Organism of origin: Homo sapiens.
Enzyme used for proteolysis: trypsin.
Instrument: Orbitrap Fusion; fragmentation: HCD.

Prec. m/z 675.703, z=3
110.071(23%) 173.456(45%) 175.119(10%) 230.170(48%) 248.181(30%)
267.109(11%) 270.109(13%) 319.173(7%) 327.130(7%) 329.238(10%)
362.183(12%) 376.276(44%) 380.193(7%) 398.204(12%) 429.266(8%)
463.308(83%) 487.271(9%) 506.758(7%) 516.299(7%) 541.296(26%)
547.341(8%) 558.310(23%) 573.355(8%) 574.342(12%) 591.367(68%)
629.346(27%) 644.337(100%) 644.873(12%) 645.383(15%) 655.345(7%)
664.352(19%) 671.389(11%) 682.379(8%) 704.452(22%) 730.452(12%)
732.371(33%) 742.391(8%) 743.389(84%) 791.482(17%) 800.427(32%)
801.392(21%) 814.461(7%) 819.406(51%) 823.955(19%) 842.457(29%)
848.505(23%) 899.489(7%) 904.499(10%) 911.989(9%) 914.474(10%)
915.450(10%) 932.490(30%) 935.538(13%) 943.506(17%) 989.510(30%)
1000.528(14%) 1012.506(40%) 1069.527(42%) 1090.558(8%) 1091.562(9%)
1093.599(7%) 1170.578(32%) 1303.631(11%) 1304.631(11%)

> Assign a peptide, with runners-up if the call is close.
(+229.16)-AQSTDSLGTSGSLQSK(+229.16)
Confidence: near certain

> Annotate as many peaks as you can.
tag ion 230.170; y1 376.276; b2 429.266; y2 463.308; b3 516.299; y3-H2O 573.355; y3-NH3 574.342; y3 591.367; y4 704.452; b5 732.371; y5 791.482; b6-H2O 801.392; b6 819.406; y6 848.505; a7 904.499; b7-H2O 914.474; b7 932.490; y7 935.538; b8 989.510; b9 1090.558; b9 M+1 1091.562; y9 1093.599; b12-H2O 1303.631; b12-H2O M+1 1304.631

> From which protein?
Rab GTPase-binding effector protein 1 (RABEP1, Q15276), residues 405 to 420.

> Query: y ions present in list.
y1, y2, y3, y4, y5, y6, y7 and y9.